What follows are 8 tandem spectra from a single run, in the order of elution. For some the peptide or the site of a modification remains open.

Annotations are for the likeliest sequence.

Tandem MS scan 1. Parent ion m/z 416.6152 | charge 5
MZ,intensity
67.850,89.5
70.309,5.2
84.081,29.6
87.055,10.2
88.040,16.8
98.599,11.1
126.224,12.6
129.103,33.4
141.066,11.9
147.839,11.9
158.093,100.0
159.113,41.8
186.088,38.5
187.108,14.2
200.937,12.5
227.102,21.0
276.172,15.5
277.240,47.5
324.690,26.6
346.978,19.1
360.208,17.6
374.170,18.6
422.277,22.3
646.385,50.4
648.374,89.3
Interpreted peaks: no ion series assigned
Candidate peptides: unassigned

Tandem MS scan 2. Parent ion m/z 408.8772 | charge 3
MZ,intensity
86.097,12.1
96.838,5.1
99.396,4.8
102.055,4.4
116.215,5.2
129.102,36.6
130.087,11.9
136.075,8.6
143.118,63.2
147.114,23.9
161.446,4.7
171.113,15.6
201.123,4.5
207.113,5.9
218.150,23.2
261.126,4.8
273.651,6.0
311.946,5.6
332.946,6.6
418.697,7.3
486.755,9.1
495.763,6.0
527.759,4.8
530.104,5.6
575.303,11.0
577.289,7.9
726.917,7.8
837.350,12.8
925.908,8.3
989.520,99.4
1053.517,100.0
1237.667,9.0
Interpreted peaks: no ion series assigned
Candidate peptides: not identified

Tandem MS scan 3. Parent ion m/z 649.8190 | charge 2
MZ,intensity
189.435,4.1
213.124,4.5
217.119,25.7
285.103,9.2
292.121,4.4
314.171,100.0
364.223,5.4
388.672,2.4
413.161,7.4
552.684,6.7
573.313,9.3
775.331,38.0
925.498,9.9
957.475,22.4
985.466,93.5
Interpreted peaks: no ion series assigned
Candidate peptides: no confident match

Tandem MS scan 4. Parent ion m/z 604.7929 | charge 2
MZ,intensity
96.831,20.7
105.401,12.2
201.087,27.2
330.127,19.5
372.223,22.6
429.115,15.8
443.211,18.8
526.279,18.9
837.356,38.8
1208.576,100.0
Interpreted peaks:
ion	m/z
b2	201.087
b3	330.127
b4	443.211
precursor	1208.576
Candidate peptides: {"EAELMQNFAR": "doubtful"}

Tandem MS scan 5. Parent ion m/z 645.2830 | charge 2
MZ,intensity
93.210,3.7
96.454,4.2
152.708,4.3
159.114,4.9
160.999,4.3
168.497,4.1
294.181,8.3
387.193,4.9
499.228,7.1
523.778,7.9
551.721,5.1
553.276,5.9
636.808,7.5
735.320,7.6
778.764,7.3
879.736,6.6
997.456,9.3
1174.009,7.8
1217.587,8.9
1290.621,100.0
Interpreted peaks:
ion	m/z
y5	553.276
Candidate peptides: {"MAENQYYGTGR": "tentative"}

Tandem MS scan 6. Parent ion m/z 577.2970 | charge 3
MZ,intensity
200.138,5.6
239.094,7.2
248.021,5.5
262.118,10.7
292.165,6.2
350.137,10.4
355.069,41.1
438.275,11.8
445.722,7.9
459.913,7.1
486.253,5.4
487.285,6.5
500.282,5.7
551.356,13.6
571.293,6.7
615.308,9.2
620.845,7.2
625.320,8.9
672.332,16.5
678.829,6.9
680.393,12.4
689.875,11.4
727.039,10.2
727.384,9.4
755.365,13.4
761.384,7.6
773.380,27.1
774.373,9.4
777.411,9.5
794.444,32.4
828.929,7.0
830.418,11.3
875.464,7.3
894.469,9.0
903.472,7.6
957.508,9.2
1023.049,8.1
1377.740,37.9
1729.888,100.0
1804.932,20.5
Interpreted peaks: no ion series assigned
Candidate peptides: none found

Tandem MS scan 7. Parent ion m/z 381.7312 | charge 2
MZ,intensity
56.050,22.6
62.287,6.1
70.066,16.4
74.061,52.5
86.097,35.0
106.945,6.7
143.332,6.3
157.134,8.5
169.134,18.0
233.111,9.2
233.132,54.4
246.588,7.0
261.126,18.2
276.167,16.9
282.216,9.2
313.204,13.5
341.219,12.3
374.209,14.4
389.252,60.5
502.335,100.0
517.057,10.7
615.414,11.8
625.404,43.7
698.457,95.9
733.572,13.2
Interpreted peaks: no ion series assigned
Candidate peptides: none found

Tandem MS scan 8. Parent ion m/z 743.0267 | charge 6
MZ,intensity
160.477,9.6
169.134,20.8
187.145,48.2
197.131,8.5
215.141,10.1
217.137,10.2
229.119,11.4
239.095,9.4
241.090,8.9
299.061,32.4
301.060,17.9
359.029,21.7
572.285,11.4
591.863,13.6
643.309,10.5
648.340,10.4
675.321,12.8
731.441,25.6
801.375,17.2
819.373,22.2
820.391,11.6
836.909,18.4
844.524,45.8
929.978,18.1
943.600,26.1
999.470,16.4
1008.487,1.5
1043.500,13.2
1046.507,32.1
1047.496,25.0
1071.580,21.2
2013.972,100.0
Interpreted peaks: no ion series assigned
Candidate peptides: no confident match

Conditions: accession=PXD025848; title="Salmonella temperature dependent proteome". Sample organism: Salmonella enterica subsp. enterica serovar Typhimurium str. 14028S. Cleaved with trypsin. MS/MS acquired on Q Exactive.